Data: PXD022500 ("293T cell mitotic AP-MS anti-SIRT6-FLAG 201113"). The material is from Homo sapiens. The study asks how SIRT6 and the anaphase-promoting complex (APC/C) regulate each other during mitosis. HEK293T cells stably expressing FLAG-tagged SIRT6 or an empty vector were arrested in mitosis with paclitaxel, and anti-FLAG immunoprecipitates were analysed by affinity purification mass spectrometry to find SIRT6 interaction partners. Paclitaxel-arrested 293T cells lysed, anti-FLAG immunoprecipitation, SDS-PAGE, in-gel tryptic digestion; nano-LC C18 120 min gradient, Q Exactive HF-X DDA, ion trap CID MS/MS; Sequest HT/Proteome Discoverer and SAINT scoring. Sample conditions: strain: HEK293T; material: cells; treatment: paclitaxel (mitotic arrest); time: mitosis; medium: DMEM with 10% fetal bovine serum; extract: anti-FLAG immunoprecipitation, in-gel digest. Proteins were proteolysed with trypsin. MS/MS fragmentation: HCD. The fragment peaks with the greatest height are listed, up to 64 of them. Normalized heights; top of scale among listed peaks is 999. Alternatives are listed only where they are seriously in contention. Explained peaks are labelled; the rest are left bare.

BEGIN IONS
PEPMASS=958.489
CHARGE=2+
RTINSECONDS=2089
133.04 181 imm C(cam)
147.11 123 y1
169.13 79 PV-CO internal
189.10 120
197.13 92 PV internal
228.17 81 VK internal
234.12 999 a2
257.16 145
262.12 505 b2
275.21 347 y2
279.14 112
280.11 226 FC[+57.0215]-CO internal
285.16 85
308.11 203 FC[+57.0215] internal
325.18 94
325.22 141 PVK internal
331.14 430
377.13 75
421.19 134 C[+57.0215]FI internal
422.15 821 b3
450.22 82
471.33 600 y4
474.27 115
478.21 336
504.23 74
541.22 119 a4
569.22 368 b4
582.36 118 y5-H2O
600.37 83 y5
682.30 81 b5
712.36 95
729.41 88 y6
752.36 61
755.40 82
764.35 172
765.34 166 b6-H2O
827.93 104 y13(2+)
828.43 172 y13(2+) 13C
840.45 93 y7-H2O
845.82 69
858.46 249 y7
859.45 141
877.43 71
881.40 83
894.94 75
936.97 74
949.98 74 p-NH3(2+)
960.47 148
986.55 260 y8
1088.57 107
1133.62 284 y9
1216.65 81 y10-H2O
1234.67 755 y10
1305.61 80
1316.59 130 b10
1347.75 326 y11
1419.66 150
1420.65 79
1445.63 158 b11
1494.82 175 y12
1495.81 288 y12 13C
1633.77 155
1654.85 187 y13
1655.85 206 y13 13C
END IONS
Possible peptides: {"[+57.0215]-GFC[+57.0215]FITFKEEEPVKK": "75%"}
Neutral mass: 1914.963 Da